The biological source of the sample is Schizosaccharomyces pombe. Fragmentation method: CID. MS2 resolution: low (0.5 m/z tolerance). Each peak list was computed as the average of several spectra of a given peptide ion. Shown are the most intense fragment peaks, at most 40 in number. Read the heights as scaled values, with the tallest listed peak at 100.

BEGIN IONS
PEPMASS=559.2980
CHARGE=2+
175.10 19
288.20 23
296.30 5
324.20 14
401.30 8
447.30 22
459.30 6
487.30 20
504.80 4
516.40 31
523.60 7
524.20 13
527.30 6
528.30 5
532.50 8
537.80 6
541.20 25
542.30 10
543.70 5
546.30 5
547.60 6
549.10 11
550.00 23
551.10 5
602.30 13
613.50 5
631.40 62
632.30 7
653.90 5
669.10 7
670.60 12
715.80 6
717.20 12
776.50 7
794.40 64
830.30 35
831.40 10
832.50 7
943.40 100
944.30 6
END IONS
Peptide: Q[-17.0265]LVYDDLIR
How sure: 99%
Other possibilities: n/a
Chemical formula: C51H80N12O16 | Calculated monoisotopic mass: 1116.5815 Da | Protein match: Long-chain-fatty-acid--CoA ligase 1 (lcf1, O60135) | Residues: 613-621 | Organism: Schizosaccharomyces pombe
Peak assignments: b8 (943.40); y6 (794.40); y5 (631.40); b7 (830.30); y4 (516.40); y2 (288.20); y7(2+) (447.30); b4 (487.30); y1 (175.10); b3 (324.20); b5 (602.30); b6 (717.20); b7 iso1 (831.40); y3 (401.30); y6-H2O (776.50); y5 iso1 (632.30); a4 (459.30); b8 iso1 (944.30); a3 (296.30)